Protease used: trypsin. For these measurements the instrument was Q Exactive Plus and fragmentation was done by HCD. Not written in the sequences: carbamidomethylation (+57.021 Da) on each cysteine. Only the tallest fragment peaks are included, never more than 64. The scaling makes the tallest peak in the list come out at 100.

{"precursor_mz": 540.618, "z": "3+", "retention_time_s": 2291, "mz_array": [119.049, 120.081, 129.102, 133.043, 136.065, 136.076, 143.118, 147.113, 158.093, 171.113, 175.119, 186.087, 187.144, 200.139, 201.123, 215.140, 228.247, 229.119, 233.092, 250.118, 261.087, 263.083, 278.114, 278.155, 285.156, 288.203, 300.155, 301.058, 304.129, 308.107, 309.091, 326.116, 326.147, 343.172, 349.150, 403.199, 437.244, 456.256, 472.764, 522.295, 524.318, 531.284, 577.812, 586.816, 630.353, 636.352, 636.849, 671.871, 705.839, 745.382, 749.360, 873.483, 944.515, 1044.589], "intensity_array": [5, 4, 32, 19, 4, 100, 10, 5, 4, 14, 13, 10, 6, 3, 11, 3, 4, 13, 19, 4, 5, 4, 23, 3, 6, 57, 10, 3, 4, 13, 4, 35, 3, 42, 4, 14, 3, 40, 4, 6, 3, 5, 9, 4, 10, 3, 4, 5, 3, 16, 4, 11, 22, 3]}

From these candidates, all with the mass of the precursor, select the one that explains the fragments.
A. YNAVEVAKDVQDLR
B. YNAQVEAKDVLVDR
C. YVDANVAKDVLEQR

The answer is A, YNAVEVAKDVQDLR. Matched b and y ion counts: 15 for A, 6 for B and 1 for C.

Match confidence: 0.99
Annotated peaks: y1 (175.12) | y2 (288.20) | y4 (531.28) | y5 (630.35) | y6 (745.38) | y7 (873.48) | y7++ (437.24) | y8 (944.52) | y8++ (472.76) | y9++ (522.30) | y10++ (586.82) | y11++ (636.35) | y12++ (671.87) | b2 (278.11) | b3 (349.15) | y1-NH3 (158.09) | y10-H2O++ (577.81) | b2-NH3 (261.09) | a2 (250.12) | int(AV-CO) (143.12) | int(AV) (171.11) | int(NA) (186.09) | int(AK) (200.14) | int(VE-CO) (201.12) | int(VE) (229.12) | int(NAV) (285.16) | int(AVE) (300.16) | imm. Y (136.08) | y11++ iso1 (636.85)